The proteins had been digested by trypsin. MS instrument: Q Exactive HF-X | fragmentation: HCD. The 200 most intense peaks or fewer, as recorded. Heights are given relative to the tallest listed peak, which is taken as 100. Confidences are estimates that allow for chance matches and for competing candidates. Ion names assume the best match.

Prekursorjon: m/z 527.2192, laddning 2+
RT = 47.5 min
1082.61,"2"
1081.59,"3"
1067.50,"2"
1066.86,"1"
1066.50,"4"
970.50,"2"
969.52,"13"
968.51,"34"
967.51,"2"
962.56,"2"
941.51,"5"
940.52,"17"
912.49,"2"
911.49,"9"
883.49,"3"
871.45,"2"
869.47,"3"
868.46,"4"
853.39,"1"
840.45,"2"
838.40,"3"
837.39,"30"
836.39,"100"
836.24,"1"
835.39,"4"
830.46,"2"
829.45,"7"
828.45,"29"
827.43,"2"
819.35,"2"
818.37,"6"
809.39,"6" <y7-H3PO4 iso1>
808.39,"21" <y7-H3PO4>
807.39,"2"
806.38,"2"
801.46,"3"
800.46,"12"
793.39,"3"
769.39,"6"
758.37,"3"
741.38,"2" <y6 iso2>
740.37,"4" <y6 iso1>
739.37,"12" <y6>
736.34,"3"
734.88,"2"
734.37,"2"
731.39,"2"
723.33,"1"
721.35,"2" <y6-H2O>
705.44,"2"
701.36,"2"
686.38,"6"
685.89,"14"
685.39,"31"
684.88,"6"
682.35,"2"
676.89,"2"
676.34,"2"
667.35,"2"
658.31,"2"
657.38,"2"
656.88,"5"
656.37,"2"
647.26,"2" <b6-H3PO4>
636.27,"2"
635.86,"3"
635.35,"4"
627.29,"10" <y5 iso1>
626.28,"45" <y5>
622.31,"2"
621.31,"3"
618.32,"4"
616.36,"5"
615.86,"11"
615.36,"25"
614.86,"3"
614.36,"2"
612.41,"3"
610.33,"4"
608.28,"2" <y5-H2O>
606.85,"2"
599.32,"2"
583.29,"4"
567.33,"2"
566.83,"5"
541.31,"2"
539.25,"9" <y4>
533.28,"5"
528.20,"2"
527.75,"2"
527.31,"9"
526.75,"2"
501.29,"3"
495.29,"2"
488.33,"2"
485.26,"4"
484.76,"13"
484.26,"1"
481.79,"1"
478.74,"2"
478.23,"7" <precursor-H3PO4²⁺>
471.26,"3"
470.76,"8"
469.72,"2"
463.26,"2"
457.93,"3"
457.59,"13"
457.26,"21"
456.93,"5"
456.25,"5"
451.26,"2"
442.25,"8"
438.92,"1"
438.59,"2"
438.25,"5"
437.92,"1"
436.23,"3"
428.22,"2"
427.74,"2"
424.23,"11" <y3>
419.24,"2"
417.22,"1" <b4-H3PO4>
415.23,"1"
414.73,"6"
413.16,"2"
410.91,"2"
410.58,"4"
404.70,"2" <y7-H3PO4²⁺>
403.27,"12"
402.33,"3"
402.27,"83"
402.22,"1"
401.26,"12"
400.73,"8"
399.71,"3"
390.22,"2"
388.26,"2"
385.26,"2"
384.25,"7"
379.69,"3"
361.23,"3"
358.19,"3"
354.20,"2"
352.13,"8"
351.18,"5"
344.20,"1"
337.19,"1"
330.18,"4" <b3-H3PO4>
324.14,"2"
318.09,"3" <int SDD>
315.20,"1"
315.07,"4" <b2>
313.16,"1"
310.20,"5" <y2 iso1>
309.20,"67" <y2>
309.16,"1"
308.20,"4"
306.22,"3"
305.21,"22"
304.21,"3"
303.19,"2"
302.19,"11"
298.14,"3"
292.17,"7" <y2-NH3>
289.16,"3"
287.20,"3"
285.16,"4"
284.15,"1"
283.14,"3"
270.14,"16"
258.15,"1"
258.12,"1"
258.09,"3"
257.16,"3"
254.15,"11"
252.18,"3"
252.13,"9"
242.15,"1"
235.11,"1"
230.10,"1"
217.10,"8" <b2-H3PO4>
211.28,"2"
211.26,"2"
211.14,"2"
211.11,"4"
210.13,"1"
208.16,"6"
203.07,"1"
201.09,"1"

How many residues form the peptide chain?
It contains 8 residues.

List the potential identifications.
FS[+79.9663]LSDDQR[+6.0201]
Estimated confidence: fairly high, 90%
Next best: -